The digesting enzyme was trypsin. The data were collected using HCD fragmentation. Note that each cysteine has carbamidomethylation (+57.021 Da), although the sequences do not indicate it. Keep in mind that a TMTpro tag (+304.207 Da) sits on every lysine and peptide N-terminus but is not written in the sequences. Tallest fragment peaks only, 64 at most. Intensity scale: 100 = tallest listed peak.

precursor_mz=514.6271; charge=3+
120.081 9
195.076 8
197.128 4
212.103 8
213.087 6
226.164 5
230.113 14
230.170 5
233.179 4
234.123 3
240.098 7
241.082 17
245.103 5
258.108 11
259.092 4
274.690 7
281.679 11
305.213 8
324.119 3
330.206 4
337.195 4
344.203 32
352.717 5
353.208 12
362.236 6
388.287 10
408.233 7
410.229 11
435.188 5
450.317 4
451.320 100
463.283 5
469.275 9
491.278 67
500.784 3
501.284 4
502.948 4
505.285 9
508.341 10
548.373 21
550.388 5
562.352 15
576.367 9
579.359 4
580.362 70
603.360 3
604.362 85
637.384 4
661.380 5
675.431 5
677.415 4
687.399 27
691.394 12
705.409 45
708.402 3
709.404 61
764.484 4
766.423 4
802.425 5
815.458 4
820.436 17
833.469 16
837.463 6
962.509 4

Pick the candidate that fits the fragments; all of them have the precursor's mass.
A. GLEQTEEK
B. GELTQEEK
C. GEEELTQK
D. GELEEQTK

GELTQEEK, candidate B. Matched b and y fragment ions: 8 for A, 11 for B, 4 for C and 5 for D.

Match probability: 0.99
Peaks accounted for: 451.32 [y1]; 604.36 [b3]; 580.36 [y2]; 491.28 [b2]; 709.40 [y3]; 705.41 [b4]; 687.40 [b4-H2O]; 241.08 [internal EE-H2O]; 820.44 [y4-NH3]; 833.47 [b5]; 562.35 [y2-H2O]; 230.11 [internal TQ]; 691.39 [y3-H2O]; 258.11 [internal QE]; 410.23 [y4-H2O^2+]; 281.68 [y2-H2O^2+]; 576.37 [a3]; 305.21 [whole tag]; 212.10 [internal TQ-H2O]; 240.10 [internal QE-H2O]; 837.46 [y4]; 362.24 [b1]; 226.16 [y1^2+]; 463.28 [a2]; 815.46 [b5-H2O]; 962.51 [b6]; 677.42 [a4]; 259.09 [internal EE]